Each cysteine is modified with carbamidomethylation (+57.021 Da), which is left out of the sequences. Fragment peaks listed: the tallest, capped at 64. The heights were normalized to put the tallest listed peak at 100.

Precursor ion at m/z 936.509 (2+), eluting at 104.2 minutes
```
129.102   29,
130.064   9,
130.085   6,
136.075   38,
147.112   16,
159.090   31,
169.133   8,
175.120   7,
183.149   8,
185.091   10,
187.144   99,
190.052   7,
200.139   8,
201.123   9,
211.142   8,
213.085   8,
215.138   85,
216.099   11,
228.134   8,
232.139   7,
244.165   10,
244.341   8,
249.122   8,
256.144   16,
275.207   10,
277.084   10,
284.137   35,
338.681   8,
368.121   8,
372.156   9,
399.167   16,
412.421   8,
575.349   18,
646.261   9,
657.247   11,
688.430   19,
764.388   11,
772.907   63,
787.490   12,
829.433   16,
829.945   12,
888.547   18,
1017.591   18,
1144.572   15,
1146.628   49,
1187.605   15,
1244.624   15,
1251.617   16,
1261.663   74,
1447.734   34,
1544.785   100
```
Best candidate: TILPWDEETVINSVKK
Match probability: 0.99
Runners-up: none in contention
Calculated monoisotopic mass: 1871.0040 Da
Order not shown by the fragments: T1-I2, N12-V14
Interpreted peaks:
129.102 y1-H2O
130.085 y1-NH3
147.112 y1
159.090 immonium W
183.149 int LP-CO
187.144 a2
200.139 int IN-CO
201.123 int TV
211.142 int LP
215.138 b2
228.134 int IN
256.144 int PW-CO
275.207 y2
284.137 int PW
399.167 int PWD
575.349 y5
657.247 int PWDEE
688.430 y6
764.388 y13-NH3++
772.907 y13++
787.490 y7
829.433 y14++
888.547 y8
1017.591 y9
1146.628 y10
1244.624 y11-NH3
1261.663 y11
1447.734 y12
1544.785 y13

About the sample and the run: The sample originates from Mytilus edulis. Recorded for this sample: material: digestive gland mitochondria; extract: phosphoprotein enrichment; treatment: hypoxia-reoxygenation (10 min anoxia, 15 min reoxygenation). The proteins underwent trypsin digestion. Mass spectrometer used: Q Exactive.